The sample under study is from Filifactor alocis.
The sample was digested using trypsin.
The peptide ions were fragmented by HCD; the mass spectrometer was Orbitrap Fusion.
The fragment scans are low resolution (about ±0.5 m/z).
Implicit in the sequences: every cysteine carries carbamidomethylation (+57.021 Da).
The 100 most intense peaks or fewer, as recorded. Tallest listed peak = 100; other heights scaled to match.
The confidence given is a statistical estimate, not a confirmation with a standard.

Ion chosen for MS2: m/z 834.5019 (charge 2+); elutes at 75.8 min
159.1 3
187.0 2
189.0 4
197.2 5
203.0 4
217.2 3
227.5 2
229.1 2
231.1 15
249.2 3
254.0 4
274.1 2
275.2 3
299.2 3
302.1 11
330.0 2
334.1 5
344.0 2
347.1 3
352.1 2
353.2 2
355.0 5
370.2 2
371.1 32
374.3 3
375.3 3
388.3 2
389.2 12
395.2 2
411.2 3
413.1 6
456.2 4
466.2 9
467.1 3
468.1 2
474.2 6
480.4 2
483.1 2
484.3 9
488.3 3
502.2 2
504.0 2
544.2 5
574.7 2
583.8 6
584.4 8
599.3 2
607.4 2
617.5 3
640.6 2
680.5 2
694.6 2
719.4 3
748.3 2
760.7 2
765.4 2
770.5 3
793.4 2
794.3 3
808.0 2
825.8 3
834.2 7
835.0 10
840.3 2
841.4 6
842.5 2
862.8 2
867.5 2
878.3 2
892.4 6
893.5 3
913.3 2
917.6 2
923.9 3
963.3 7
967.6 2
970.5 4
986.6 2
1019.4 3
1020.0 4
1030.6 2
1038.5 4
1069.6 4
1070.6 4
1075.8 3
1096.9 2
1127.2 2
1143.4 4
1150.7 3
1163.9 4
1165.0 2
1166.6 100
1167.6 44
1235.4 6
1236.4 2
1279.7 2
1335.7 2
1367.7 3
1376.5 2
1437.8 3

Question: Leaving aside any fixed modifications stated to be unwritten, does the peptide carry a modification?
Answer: None.

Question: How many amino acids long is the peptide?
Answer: 15 residues long.

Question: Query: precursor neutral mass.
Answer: A neutral mass of 1666.989 Da follows from (m/z − 1.00728) × 2.

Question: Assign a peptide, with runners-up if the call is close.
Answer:
* TEASIPVELQLIVKK | 0.99

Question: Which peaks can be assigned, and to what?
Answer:
275.2	y2
374.3	y3
841.4	y7
970.5	y8
1069.6	y9
1166.6	y10
1437.8	y13
231.1	b2
302.1	b3
389.2	b4
502.2	b5
599.3	b6
371.1	b4-H2O
484.3	b5-H2O
203.0	a2
274.1	a3
474.2	a5
842.5	y7 isotope
1167.6	y10 isotope

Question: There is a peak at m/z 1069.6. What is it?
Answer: m/z: 1069.6 | Ion: y9 | Description: the last 9 residues (VELQLIVKK), charge 1+

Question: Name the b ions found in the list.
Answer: b2, b3, b4, b5 and b6.

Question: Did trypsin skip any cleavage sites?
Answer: It contains 1, located after K14.